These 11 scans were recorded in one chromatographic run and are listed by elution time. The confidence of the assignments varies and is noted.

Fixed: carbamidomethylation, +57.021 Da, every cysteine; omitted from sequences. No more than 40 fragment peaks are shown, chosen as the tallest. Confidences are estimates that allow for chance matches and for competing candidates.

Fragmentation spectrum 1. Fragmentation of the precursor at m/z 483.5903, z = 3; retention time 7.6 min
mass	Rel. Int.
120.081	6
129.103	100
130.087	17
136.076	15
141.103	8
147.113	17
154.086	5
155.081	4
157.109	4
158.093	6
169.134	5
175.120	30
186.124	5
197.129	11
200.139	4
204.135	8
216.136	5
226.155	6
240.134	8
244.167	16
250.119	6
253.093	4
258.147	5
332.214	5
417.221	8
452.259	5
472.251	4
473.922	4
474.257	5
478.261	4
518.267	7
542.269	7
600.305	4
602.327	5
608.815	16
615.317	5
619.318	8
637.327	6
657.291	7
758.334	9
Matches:
  KKGTYLTDETHR (prob. 0.90)
Molecular formula: C62H101N19O21 | Theoretical neutral mass: 1447.7419 Da | Protein match: Membrane cofactor protein (CD46, P15529)
Peak annotations: b2++ = 129.10, imm Y = 136.08, y1-H2O = 157.11, y1-NH3 = 158.09, y1 = 175.12, int. KG = 186.12, y4 = 542.27, y5 = 657.29

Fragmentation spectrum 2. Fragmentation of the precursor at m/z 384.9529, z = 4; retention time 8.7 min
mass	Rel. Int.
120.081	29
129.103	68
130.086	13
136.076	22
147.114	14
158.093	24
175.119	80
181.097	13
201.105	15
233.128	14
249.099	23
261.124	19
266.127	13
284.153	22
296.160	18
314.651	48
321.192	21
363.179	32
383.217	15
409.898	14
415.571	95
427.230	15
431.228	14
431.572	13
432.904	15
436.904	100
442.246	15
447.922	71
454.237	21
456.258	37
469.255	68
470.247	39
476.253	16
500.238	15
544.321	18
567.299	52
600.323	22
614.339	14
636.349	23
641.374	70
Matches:
  LTSHQSQNLQQPR (prob. 0.90)
Molecular formula: C63H105N23O22 | Theoretical neutral mass: 1535.7805 Da | Protein match: E3 ubiquitin-protein ligase RFWD3 (RFWD3, Q6PCD5)
Peak annotations: y1-NH3 = 158.09, y1 = 175.12, b5++ = 284.15, y5++ = 321.19, y7++ = 442.25, b5 = 567.30, y5 = 641.37

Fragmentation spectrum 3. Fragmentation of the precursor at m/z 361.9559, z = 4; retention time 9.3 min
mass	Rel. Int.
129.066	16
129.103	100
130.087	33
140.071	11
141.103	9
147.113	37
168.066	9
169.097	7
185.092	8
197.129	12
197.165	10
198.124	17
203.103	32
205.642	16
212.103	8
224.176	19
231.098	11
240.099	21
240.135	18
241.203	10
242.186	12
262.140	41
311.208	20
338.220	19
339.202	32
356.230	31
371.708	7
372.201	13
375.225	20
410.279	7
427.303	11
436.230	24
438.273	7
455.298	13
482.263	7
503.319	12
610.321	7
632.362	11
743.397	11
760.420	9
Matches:
  KLNVTEQEKIDK (prob. 0.99)
Molecular formula: C62H109N17O22 | Theoretical neutral mass: 1443.7933 Da | Protein match: Alpha-enolase (ENO1, P06733)
Peak annotations: y1-H2O = 129.10, y1-NH3 = 130.09, y1 = 147.11, int. TE-CO = 203.10, b2-H2O = 224.18, int. TE = 231.10, b2 = 242.19, y2 = 262.14, b3-H2O = 338.22, b3-NH3 = 339.20, b3 = 356.23, y6-H2O++ = 371.71, y6-NH3++ = 372.20, y3 = 375.23, a4 = 427.30, y7-H2O++ = 436.23, b4-NH3 = 438.27, b4 = 455.30, y4 = 503.32, y5 = 632.36, y6-NH3 = 743.40, y6 = 760.42

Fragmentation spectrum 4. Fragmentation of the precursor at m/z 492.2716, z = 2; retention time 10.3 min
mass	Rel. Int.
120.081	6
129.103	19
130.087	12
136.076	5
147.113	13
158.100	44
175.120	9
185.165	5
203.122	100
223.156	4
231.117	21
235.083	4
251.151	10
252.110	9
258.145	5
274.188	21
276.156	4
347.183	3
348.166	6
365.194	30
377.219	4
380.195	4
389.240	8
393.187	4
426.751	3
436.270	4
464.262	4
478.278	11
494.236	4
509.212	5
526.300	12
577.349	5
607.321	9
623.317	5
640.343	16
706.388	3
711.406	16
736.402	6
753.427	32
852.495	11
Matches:
  MVINHLEK (prob. 0.99)
Molecular formula: C43H74N12O12S | Theoretical neutral mass: 982.5270 Da | Protein match: T-complex protein 1 subunit theta (CCT8, P50990)
Peak annotations: y1-H2O = 129.10, y1-NH3 = 130.09, y1 = 147.11, a2 = 203.12, int. HL-CO = 223.16, b2 = 231.12, int. HL = 251.15, int. NH = 252.11, y2-H2O = 258.15, y2 = 276.16, int. INH = 365.19, y6++ = 377.22, int. HLE = 380.20, y3 = 389.24, y7++ = 426.75, int. VINH = 464.26, int. INHL = 478.28, int. NHLE = 494.24, y4 = 526.30, y5-NH3 = 623.32, y5 = 640.34, y6-NH3 = 736.40, y6 = 753.43, y7 = 852.50

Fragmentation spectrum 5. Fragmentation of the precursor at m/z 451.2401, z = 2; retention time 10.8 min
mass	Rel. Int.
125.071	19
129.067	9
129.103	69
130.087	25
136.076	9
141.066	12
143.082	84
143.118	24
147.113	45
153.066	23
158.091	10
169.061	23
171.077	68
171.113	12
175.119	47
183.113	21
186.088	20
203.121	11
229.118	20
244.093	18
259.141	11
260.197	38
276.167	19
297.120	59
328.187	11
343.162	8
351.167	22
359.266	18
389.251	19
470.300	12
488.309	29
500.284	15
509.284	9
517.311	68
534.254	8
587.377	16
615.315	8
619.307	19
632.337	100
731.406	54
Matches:
  QVSSQPQK (prob. 0.85)
Molecular formula: C37H64N12O14 | Theoretical neutral mass: 900.4665 Da | Protein match: Zinc finger protein 585A (ZNF585A, Q6P3V2)
Peak annotations: y1-H2O = 129.10, y1-NH3 = 130.09, y1 = 147.11, y4 = 500.28

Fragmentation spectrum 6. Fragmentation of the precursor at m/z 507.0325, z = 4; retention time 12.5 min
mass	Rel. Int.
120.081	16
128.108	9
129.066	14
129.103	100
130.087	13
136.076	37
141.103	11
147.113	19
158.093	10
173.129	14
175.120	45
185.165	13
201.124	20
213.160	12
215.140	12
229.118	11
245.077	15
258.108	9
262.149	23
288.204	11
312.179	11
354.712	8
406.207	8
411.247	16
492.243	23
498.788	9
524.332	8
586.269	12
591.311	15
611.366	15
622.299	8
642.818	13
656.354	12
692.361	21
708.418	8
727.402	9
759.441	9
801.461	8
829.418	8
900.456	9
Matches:
  KEVIIAKDEVAHTVTESR (prob. 0.90)
Molecular formula: C87H149N25O30 | Theoretical neutral mass: 2024.0902 Da | Protein match: RAC-beta serine/threonine-protein kinase (AKT2, P31751)
Peak annotations: y1-NH3 = 158.09, y1 = 175.12, y2 = 262.15, y7-H2O++ = 406.21, y4 = 492.24, y5 = 591.31, y11++ = 622.30, y6 = 692.36, y7 = 829.42, y8 = 900.46
Probable second peptide in the scan: QEYDESGPSIVHR (3+), giving b2 = 258.11, y2 = 312.18, y3 = 411.25, y4 = 524.33, y5 = 611.37, y6 = 708.42

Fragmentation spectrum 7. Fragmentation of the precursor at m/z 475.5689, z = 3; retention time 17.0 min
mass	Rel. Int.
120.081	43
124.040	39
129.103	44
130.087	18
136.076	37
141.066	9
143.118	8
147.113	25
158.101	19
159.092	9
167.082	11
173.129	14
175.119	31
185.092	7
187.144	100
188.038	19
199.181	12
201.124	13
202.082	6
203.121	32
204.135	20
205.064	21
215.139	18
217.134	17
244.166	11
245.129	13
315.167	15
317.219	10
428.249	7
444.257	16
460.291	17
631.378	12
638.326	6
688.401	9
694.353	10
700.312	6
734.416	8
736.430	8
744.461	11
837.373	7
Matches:
  MVPFLHSDSTYK (prob. 0.90)
Molecular formula: C65H97N15O19S | Theoretical neutral mass: 1423.6806 Da | Protein match: tRNA (guanine(10)-N(2))-methyltransferase TRMT11 (TRMT11, Q7Z4G4)
Peak annotations: imm F = 120.08, y1-H2O = 129.10, y1-NH3 = 130.09, imm Y = 136.08, y1 = 147.11, a2 = 203.12, y11-H2O++ = 638.33, y6 = 700.31, y7 = 837.37

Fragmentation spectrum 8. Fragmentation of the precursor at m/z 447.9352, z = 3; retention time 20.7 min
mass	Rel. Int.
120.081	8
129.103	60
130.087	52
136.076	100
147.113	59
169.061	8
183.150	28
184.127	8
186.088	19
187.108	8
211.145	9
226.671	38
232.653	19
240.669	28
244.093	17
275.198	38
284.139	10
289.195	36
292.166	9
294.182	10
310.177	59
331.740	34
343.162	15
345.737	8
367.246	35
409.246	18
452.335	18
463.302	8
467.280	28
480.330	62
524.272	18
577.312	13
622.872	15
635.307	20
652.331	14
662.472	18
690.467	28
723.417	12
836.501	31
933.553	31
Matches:
  KLTYLRGIYSK (prob. 0.80)
  KLTYLRGISYK (prob. 0.05)
Two adjacent residues could be the other way round.
Peak annotations for the first candidate: y1-H2O = 129.10, y1-NH3 = 130.09, imm Y = 136.08, y1 = 147.11, y6 = 723.42, y7 = 836.50

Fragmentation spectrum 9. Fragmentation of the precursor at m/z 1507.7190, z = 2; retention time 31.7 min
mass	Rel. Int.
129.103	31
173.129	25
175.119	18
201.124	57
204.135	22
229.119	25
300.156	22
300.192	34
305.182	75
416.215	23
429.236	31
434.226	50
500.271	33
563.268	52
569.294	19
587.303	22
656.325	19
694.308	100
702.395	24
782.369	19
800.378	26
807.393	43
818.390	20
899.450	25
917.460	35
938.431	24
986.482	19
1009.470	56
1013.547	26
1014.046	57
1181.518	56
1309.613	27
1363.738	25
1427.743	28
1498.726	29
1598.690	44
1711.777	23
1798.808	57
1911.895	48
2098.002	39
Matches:
  SLVEASSSGVSVLSLCEKGDAMIMEETGK (prob. 0.99)
Molecular formula: C124H212N32O48S3 | Theoretical neutral mass: 3013.4294 Da | Protein match: Proliferation-associated protein 2G4 (PA2G4, Q9UQ80)
Peak annotations: y1-H2O = 129.10, a2 = 173.13, b2 = 201.12, y2 = 204.14, int. VE = 229.12, int. VEA = 300.16, b3 = 300.19, y3 = 305.18, y4-H2O = 416.22, b4 = 429.24, y4 = 434.23, b5 = 500.27, y5 = 563.27, b6-H2O = 569.29, b6 = 587.30, b7-H2O = 656.33, y6 = 694.31, b9-H2O = 800.38, y7 = 807.39, b9 = 818.39, b10-H2O = 899.45, b10 = 917.46, y8 = 938.43, b11-H2O = 986.48, y9 = 1009.47, y11 = 1181.52, y12 = 1309.61, precursor-H2O++ = 1498.73, y14 = 1598.69, y15 = 1711.78, y16 = 1798.81, y17 = 1911.90, y19 = 2098.00

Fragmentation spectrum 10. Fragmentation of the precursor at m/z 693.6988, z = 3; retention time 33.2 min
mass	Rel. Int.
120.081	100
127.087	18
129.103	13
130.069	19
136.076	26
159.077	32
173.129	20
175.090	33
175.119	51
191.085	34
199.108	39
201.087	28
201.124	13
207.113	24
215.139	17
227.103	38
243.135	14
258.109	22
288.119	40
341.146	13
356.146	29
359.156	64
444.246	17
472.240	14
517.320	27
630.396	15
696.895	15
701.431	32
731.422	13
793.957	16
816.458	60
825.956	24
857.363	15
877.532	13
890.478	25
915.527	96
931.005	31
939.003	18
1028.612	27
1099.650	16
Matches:
  MAPEEIIM(+15.99)DRPFLFVVR (prob. 0.85)
Molecular formula: C95H151N23O25S2 | Theoretical neutral mass: 2078.0693 Da | Protein match: Plasminogen activator inhibitor 1 (SERPINE1, P05121)
Peak annotations: imm F = 120.08, a2 = 175.09, y1 = 175.12, int. PEE = 356.15, y8++ = 517.32, y13-CH4SO++ = 793.96, y13++ = 825.96, y7 = 877.53, y14++ = 890.48, y15++ = 939.00
Probable second peptide in the scan: TGEAIVDAALSALR (2+), giving b2 = 159.08, b3 = 288.12, b4 = 359.16, b5 = 472.24, y6 = 630.40, y7 = 701.43, y8 = 816.46, y9 = 915.53, y10 = 1028.61, y11 = 1099.65

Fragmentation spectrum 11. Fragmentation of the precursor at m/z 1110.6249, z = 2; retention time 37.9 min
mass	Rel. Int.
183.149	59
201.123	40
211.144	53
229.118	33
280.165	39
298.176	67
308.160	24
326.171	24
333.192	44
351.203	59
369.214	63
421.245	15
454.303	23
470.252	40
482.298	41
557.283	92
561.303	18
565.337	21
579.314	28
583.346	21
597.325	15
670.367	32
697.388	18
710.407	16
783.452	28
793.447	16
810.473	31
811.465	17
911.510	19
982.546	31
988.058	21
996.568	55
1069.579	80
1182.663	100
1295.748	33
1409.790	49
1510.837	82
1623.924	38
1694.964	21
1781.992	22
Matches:
  EVPLSALTNILSAQLISHWK (prob. 0.99)
Molecular formula: C102H166N26O29 | Theoretical neutral mass: 2219.2314 Da | Protein match: Plasminogen activator inhibitor 1 (SERPINE1, P05121)
Peak annotations: int. PL-CO = 183.15, a2 = 201.12, int. PL = 211.14, b2 = 229.12, a3 = 298.18, b3-H2O = 308.16, b3 = 326.17, y2 = 333.19, int. PLSA = 369.21, b4-H2O = 421.25, y3 = 470.25, int. PLSAL = 482.30, y4 = 557.28, b6-H2O = 579.31, int. PLSALT = 583.35, b6 = 597.33, y5 = 670.37, b7 = 710.41, y6 = 783.45, b8-H2O = 793.45, y7 = 911.51, y8 = 982.55, y18-NH3++ = 988.06, y18++ = 996.57, y9 = 1069.58, y10 = 1182.66, y11 = 1295.75, y12 = 1409.79, y13 = 1510.84, y14 = 1623.92, y15 = 1694.96, y16 = 1781.99

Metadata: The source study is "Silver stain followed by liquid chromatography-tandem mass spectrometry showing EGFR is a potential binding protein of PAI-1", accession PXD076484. Sample from Homo sapiens. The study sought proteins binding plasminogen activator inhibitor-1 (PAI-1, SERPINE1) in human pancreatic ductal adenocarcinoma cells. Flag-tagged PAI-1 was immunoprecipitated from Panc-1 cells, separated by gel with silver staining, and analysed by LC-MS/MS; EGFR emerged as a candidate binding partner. The proteins had been digested by trypsin. The peptide ions were fragmented by HCD; the mass spectrometer was Q Exactive Plus.